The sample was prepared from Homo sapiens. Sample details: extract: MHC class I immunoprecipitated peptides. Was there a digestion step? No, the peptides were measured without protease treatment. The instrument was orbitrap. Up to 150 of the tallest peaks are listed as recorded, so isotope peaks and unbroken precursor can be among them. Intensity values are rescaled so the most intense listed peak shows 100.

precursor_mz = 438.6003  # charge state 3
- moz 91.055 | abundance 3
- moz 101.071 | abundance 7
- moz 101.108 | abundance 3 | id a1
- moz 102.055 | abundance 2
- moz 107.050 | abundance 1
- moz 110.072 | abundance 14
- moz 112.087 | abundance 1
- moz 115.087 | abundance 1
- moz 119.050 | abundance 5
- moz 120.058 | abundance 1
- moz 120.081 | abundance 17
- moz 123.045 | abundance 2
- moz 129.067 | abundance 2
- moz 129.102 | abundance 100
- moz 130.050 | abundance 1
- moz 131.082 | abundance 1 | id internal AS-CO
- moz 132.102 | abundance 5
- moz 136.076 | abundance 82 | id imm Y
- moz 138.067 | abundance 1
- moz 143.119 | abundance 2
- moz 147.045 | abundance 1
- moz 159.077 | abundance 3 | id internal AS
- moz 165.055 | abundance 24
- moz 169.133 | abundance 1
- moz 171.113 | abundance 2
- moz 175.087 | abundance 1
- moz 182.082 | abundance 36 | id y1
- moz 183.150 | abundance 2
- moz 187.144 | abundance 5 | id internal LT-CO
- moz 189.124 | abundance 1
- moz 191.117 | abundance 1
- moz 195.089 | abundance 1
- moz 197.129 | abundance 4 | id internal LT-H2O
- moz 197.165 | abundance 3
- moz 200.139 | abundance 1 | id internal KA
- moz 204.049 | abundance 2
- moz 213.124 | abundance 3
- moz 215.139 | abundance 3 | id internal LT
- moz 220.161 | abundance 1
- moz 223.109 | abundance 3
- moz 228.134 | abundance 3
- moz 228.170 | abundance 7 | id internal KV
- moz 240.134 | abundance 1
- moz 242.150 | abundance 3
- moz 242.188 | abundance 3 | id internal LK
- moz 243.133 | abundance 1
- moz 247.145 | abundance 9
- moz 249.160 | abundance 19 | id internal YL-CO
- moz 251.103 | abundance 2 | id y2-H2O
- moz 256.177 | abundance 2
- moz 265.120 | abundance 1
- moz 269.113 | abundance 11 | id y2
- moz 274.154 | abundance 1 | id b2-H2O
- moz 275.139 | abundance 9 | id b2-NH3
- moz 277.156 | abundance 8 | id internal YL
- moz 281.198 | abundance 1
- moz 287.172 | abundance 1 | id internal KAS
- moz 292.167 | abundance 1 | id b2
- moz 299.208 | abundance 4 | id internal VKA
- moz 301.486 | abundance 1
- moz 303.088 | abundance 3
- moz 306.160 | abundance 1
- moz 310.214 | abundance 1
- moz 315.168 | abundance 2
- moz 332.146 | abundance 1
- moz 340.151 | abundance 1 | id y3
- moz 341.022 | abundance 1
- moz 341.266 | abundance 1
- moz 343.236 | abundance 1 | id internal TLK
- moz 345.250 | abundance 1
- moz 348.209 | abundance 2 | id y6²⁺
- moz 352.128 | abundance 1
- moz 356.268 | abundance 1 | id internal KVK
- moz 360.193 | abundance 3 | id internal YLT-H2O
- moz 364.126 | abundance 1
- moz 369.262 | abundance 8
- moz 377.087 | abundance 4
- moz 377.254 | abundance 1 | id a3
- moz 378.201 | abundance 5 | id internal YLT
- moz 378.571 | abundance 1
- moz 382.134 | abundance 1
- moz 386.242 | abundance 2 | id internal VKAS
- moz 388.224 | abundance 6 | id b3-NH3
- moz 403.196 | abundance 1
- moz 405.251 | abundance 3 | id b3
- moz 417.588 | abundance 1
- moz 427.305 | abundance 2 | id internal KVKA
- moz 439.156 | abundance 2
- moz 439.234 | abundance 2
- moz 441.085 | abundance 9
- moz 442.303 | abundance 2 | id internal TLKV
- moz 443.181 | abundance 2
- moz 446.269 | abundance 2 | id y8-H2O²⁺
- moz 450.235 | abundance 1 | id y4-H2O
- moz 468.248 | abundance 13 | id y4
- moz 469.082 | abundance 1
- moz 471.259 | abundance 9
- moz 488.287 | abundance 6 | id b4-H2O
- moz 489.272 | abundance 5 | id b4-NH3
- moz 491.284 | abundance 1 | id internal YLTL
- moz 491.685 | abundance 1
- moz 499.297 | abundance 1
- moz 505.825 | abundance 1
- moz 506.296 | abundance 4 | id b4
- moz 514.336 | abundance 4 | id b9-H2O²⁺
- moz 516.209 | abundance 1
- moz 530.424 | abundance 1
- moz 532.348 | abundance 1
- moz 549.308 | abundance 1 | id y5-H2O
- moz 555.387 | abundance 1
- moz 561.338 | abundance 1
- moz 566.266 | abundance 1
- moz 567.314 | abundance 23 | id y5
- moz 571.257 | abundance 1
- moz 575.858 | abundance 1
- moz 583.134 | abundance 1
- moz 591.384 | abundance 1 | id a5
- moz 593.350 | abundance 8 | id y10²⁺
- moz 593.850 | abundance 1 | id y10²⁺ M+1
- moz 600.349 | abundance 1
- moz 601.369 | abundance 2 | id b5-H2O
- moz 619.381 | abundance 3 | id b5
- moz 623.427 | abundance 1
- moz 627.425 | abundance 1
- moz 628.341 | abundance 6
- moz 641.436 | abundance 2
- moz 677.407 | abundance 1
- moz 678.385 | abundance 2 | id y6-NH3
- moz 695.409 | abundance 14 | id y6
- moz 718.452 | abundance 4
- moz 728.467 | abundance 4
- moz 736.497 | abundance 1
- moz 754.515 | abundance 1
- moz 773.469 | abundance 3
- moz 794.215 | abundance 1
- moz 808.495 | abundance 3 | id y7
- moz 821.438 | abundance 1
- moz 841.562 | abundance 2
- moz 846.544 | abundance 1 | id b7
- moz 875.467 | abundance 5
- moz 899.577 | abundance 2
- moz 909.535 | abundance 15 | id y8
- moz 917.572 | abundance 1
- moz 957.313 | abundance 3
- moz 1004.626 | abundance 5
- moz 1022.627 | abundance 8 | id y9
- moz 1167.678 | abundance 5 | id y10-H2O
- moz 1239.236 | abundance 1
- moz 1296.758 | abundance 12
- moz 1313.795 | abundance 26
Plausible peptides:
  KYLTLKVKASY	confident
Modified residues: none; Error: +2.7 ppm; Matched intensity: 48%; Bond coverage: 10 of 10; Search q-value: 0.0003; Protein's organism: Homo sapiens; Observed mass: 1312.779 Da; Stretches of unproven order: none